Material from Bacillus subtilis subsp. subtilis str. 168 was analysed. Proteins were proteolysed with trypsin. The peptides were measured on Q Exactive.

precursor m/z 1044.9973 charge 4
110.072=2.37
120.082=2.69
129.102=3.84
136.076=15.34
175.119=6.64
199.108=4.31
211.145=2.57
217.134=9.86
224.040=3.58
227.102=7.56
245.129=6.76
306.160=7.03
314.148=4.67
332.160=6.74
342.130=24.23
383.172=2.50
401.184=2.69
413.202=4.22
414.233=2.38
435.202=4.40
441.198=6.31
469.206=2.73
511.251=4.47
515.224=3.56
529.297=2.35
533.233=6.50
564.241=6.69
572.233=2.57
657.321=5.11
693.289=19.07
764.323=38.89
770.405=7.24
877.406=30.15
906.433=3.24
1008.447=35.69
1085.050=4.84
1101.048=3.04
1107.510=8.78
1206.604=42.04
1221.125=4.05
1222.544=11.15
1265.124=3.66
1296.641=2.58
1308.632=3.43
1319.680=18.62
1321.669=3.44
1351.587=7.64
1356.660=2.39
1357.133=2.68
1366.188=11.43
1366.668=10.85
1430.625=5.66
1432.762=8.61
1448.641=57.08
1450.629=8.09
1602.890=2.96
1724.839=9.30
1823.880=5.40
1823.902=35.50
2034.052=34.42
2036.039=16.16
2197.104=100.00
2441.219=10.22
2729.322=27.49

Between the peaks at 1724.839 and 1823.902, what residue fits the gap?
The two peaks differ by 99.063; this matches valine (V), residue mass 99.068.

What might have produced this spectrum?
GKDINPEFQIGAMVSHVPIYPFSSNPEDVMLAEEEMR
Certainty: confident, 98%

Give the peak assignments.
175.119 [y1+ +R]; 306.160 [y2+ +M]; 435.202 [y3+ +E]; 564.241 [y4+ +E]; 693.289 [y5+ +E]; 764.323 [y6+ +A]; 877.406 [y7+ +L]; 1008.447 [y8+ +M]; 1107.510 [y9+ +V]; 1222.544 [y10+ +D]; 1351.587 [y11+ +E]; 1448.641 [y12+ +P]; 414.233 [b4+]; 1724.839 [b16+]; 1823.902 [b17+ +V]; 2034.052 [b19+ +PI]; 2197.104 [b20+ +Y]; 2441.219 [b22+ +PF]; 1221.125 [b22++]; 2729.322 [b25+ +SSN]; 1430.625 [y12-H2O+]; 199.108 [b4-NH3++]; 511.251 [b5-NH3+]; 1356.660 [b25-NH3++]; 211.145 [int(PI)]; 217.134 [int(PF-CO)]; 227.102 [int(PE)]; 245.129 [int(PF)]; 314.148 [int(PFS-H2O)]; 332.160 [int(PFS)]; 342.130 [int(PED)]; 441.198 [int(PEDV)]; 533.233 [int(PFSSN)]; 572.233 [int(PEDVM)]; 110.072 [Imm-H]; 120.082 [Imm-F]; 136.076 [Imm-Y]

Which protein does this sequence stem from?
Aryl-phospho-beta-D-glucosidase BglA (bglA, P42973), residues 225 to 261.

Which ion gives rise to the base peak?
Identity of m/z 2197.104: b20+ - the first 20 residues (GKDINPEFQIGAMVSHVPIY), charge 1+.